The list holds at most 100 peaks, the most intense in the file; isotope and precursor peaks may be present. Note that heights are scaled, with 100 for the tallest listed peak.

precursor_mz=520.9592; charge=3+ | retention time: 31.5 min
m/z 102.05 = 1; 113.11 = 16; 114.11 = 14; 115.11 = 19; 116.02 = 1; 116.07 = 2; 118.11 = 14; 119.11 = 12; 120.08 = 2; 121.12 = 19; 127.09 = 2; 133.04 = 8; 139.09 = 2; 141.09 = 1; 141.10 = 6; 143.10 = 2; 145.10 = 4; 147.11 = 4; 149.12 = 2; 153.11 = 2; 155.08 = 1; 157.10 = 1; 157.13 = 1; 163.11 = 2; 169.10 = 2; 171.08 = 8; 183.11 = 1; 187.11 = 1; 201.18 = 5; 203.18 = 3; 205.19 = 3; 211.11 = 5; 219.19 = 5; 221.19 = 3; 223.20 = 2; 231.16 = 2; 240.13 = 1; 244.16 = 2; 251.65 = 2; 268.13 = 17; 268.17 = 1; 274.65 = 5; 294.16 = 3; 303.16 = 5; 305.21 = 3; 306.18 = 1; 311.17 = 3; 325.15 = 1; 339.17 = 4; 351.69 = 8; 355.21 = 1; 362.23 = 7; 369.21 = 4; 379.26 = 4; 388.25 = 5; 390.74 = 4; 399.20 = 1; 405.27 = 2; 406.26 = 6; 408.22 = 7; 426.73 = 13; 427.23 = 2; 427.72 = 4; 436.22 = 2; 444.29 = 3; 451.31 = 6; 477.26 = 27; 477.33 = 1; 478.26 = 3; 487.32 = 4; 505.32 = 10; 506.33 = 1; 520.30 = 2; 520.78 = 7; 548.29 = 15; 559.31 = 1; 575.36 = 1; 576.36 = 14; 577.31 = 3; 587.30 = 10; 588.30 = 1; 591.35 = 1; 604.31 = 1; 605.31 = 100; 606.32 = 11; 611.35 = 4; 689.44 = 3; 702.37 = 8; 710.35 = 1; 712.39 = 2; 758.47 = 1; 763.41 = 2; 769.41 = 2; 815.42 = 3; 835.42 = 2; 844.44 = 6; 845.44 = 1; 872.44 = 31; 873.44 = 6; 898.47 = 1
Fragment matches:
m/z 451.31: y1
m/z 611.35: y2
m/z 306.18: y2^2+
m/z 712.39: y3
m/z 406.26: b1
m/z 505.32: b2
m/z 576.36: b3
m/z 689.44: b4
m/z 487.32: b2-H2O
m/z 477.33: a2
m/z 133.04: immonium C(cam)
m/z 113.11: reporter
m/z 114.11: reporter
m/z 115.11: reporter
m/z 118.11: reporter
m/z 119.11: reporter
m/z 121.12: reporter
m/z 506.33: b2 M+1
Top candidate: (+304.21)-TVALC(+57.02)TC(+57.02)K(+304.21)
Confidence: 0.99
Other possibilities: none close
Modified residues: an iTRAQ 8-plex tag on the N-terminus, carbamidomethylation on C5, carbamidomethylation on C7 and an iTRAQ 8-plex tag on K8; Calculated mass: 1559.8625 Da; Mass error: -4.3 ppm; Share of listed intensity explained: 26%; Bond coverage: 7 of 7; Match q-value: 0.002; Neutral mass: 1559.856 Da; Residues the ladder does not order: none

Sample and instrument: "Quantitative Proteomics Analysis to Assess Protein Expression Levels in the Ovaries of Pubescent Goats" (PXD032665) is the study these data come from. The analysed material came from Capra hircus. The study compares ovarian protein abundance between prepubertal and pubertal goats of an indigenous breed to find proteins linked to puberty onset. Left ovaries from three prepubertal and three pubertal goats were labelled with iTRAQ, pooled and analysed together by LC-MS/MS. Proteolysis: trypsin. Data were collected on Q Exactive HF.